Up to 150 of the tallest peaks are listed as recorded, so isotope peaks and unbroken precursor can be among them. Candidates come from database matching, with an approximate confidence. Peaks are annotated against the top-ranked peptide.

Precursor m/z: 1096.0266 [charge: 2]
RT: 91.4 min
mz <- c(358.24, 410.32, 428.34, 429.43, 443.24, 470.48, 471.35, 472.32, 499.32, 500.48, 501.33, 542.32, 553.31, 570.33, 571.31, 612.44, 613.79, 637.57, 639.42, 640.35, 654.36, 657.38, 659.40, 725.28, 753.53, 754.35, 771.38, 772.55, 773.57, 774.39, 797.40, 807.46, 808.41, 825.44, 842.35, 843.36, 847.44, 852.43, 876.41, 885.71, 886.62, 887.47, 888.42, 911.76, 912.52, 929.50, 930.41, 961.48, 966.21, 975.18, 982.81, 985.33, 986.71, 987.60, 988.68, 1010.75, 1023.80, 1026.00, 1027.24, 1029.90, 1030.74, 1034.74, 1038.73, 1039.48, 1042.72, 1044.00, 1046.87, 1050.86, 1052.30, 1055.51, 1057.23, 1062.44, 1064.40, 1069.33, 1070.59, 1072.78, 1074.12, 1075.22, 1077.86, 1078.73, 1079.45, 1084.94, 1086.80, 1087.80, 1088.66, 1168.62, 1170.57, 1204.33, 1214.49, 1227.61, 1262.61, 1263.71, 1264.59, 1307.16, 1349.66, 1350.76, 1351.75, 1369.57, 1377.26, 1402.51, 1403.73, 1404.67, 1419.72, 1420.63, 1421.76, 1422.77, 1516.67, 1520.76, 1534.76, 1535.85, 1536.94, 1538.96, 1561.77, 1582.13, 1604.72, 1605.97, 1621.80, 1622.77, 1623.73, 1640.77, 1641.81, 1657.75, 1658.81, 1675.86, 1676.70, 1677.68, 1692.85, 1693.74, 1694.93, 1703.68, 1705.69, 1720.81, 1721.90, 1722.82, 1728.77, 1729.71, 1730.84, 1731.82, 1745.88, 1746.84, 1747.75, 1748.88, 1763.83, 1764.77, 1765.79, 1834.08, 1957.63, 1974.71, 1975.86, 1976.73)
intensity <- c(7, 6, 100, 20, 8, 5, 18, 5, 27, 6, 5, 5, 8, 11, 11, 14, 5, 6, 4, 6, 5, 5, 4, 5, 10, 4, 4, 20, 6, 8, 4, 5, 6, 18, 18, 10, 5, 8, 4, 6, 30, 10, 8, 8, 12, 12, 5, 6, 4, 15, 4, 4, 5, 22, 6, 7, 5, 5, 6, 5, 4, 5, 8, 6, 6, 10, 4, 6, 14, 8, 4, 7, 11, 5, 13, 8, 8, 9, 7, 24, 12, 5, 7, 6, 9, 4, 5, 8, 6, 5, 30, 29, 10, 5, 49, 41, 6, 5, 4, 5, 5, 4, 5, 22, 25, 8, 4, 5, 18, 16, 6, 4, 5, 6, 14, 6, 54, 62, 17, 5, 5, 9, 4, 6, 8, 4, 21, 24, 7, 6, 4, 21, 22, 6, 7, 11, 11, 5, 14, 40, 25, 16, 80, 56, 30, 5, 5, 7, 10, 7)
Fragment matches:
428.34  y4
499.32  y5 +A
612.44  y6 +L
772.55  y7 +C(+57.02)
886.62  y8 +N
987.60  y9 +T
1088.66  y10 +T
1262.61  y11 +C(+71.04)
1349.66  y12 +S
1420.63  y13 +A
1534.76  y14 +N
1621.80  y15 +S
1720.81  y16 +V
358.24  b3 +DQN
471.35  b4 +I
570.33  b5 +V
657.38  b6 +S
771.38  b7 +N
842.35  b8 +A
929.50  b9 +S
1419.72  b13
1692.85  b15 +C(+57.02)L
1763.83  b16 +A
410.32  y4-18
1070.59  y10-18
1403.73  y13-17
1516.67  y14-18
1604.72  y15-17
553.31  b5-17
639.42  b6-18
640.35  b6-17
753.53  b7-18
825.44  b8-17
912.52  b9-17
1745.88  b16-18
1746.84  b16-17
443.24  a4
542.32  a5
429.43  y4+i
472.32  b4+i
500.48  y5+i
773.57  y7+i
843.36  b8+i
887.47  y8+i
930.41  b9+i
988.68  y9+i
1263.71  y11+i
1350.76  y12+i
1404.67  y13-17+i
1535.85  y14+i
1622.77  y15+i
1693.74  b15+i
1721.90  y16+i
1747.75  b16-17+i
1764.77  b16+i
Putative IDs:
* DQNIVSNASC(+71.04)TTNC(+57.02)LAPLAK (confidence 0.90)
Elemental formula: C89H151N27O33S2; Calculated monoisotopic mass: 2190.0409 Da; Matched intensity: 62%; Bonds covered: 14 of 19; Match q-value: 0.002; Order not shown by the fragments: D1-N3, P17-K20

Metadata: Species: Magallana gigas. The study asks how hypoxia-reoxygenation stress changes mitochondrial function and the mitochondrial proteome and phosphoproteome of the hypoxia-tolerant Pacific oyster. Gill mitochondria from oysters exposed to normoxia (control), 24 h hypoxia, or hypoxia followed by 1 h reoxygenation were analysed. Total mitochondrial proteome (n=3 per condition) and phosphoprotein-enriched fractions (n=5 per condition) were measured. The sample: material: gill mitochondria; extract: phosphoprotein-enriched mitochondrial proteins. Cleavage enzyme: trypsin. Fragmentation mode: CID. Fragment tolerance: 0.5 m/z.